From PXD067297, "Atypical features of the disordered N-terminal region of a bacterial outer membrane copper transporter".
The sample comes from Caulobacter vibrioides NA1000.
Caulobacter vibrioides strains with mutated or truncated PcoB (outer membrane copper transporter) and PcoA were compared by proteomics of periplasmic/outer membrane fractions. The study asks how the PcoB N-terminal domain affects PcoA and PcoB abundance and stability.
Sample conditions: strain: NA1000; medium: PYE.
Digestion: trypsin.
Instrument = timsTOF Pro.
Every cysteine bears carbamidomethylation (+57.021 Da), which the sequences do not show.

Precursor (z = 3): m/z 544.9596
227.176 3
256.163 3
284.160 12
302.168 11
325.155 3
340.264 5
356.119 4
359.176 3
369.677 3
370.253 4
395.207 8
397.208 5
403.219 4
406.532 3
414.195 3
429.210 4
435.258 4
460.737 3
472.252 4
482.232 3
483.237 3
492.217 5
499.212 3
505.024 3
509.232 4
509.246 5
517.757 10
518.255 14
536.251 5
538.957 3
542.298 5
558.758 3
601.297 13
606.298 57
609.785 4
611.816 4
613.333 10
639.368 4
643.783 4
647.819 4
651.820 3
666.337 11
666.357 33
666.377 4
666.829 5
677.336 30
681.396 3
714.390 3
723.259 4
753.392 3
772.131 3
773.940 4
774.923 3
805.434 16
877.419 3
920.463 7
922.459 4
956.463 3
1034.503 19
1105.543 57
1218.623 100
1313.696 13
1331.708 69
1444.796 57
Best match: STLILANDKAPNGYR
Conf.: 99%
Modifications: none | Precursor mass error: -3.8 ppm | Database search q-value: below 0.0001 | Protein: Exported protein (CCNA_01521, A0A0H3C6U0) | Location: 212-226 | Species: Caulobacter vibrioides
Marked peaks: 395.207 is y3, 509.246 is y4, 606.298 is y5, 677.336 is y6, 805.434 is y7, 403.219 is y7(2+), 920.463 is y8, 460.737 is y8(2+), 1034.503 is y9, 517.757 is y9(2+), 1105.543 is y10, 1218.623 is y11, 1331.708 is y12, 666.357 is y12(2+), 1444.796 is y13, 302.168 is b3, 492.217 is y4-NH3, 601.297 is y11-NH3(2+), 1313.696 is y12-H2O, 714.390 is y13-NH3(2+), 284.160 is b3-H2O, 538.957 is prec-H2O(3+), 227.176 is int LI, 414.195 is int LAND, 429.210 is int ANDK